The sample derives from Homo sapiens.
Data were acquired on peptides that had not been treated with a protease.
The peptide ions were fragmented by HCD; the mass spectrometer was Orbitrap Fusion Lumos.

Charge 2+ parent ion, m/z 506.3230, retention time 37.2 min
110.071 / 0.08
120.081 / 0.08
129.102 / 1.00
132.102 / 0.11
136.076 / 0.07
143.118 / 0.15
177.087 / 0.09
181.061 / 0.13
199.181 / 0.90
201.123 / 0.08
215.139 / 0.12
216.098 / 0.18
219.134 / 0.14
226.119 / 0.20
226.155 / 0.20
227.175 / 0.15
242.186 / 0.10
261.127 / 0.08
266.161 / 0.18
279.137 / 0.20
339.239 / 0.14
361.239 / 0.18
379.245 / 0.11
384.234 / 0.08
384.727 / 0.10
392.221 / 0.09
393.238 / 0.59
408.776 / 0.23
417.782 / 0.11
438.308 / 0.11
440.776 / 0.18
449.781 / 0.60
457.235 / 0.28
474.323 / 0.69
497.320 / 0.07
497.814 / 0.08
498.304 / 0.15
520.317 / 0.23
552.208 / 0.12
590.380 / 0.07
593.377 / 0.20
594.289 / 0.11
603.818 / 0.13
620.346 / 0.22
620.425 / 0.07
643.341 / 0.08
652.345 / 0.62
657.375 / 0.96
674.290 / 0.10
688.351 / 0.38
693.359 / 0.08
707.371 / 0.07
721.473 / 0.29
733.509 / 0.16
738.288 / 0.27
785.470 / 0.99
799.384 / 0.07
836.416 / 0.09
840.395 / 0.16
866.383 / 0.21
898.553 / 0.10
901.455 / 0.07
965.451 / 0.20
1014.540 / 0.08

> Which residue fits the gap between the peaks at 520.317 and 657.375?
A residue mass of 137.059, that of histidine (H), matches the observed gap of 137.058.

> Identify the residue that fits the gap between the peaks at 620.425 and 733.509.
It works out to 113.084, which fits leucine or isoleucine (L/I) (residue mass 113.084).

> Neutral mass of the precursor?
Neutral mass = 2 × (m/z − 1.00728) = 1010.631 Da.

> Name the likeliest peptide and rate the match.
* LIKHKIM(ox)L [0.99]

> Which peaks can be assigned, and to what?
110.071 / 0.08 imm(H)
120.081 / 0.08 ?
129.102 / 1.00 ?
132.102 / 0.11 y1+
136.076 / 0.07 ?
143.118 / 0.15 ?
177.087 / 0.09 ?
181.061 / 0.13 ?
199.181 / 0.90 a2+
201.123 / 0.08 ?
215.139 / 0.12 y2-CH4SO+
216.098 / 0.18 ?
219.134 / 0.14 ?
226.119 / 0.20 ?
226.155 / 0.20 ?
227.175 / 0.15 b2+
242.186 / 0.10 int. IK
261.127 / 0.08 y2-H2O+
266.161 / 0.18 int. KH
279.137 / 0.20 y2+
339.239 / 0.14 ?
361.239 / 0.18 y6-CH4SO++
379.245 / 0.11 int. IKH
384.234 / 0.08 ?
384.727 / 0.10 y6-NH3++
392.221 / 0.09 y3+
393.238 / 0.59 y6++
408.776 / 0.23 ?
417.782 / 0.11 y7-CH4SO++
438.308 / 0.11 ?
440.776 / 0.18 b7++
449.781 / 0.60 y7++
457.235 / 0.28 ?
474.323 / 0.69 b4-H2O+
497.320 / 0.07 p-H2O++
497.814 / 0.08 p-NH3++
498.304 / 0.15 ?
520.317 / 0.23 y4+
552.208 / 0.12 ?
590.380 / 0.07 ?
593.377 / 0.20 y5-CH4SO+
594.289 / 0.11 ?
603.818 / 0.13 ?
620.346 / 0.22 ?
620.425 / 0.07 b5+
643.341 / 0.08 ?
652.345 / 0.62 ?
657.375 / 0.96 y5+
674.290 / 0.10 ?
688.351 / 0.38 ?
693.359 / 0.08 ?
707.371 / 0.07 ?
721.473 / 0.29 y6-CH4SO+
733.509 / 0.16 b6+
738.288 / 0.27 ?
785.470 / 0.99 y6+
799.384 / 0.07 ?
836.416 / 0.09 ?
840.395 / 0.16 ?
866.383 / 0.21 ?
898.553 / 0.10 y7+
901.455 / 0.07 ?
965.451 / 0.20 ?
1014.540 / 0.08 ?

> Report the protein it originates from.
V-type proton ATPase catalytic subunit A (ATP6V1A, P38606), residues 161 to 168.

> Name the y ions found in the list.
y1, y2, y3, y4, y5, y6 and y7.